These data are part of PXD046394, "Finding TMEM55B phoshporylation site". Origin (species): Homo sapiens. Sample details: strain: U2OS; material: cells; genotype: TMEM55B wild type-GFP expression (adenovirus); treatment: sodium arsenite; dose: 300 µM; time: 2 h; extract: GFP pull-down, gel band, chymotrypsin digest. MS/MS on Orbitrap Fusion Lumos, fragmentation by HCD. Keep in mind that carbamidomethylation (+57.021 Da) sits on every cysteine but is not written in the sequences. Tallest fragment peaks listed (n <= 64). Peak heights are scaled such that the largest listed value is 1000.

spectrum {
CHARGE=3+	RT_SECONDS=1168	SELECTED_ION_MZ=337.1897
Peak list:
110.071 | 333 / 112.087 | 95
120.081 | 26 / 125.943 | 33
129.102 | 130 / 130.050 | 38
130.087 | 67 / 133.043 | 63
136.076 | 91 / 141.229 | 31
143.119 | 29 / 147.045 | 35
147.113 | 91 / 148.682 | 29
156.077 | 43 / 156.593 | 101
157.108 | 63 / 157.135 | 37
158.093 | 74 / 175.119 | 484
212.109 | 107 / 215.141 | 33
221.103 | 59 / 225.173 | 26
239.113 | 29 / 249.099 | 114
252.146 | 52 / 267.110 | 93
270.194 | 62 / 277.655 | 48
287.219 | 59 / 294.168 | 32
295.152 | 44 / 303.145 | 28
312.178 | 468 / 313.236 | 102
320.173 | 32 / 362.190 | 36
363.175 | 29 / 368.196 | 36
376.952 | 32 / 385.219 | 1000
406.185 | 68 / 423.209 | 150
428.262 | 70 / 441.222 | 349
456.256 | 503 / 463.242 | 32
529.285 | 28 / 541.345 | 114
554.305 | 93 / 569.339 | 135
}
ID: RLDALEHR 99%
Mass error: +0.8 ppm | Intensity explained: 77% | Bond coverage: 6 of 7 | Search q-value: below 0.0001 | From protein: MICAL-like protein 1 (MICALL1, Q8N3F8) | Residues: 694-701 | Species: Homo sapiens
Fragment matches: {"b3": 385.219, "b4": 456.256, "y1": 175.119, "y2": 312.178, "y3": 441.222, "imm. H": 110.071, "y3-H2O": 423.209, "b5": 569.339, "a5": 541.345, "EH-H2O internal": 249.099, "y3-H2O++": 212.109, "y2++": 156.593, "imm. R-NH3": 112.087, "y4": 554.305, "EH internal": 267.110, "y1-NH3": 158.093, "a4": 428.262, "y1-H2O": 157.108, "b2": 270.194, "y4++": 277.655, "y2-NH3": 295.152, "b3-NH3": 368.196, "y2-H2O": 294.168, "EH-CO internal": 239.113}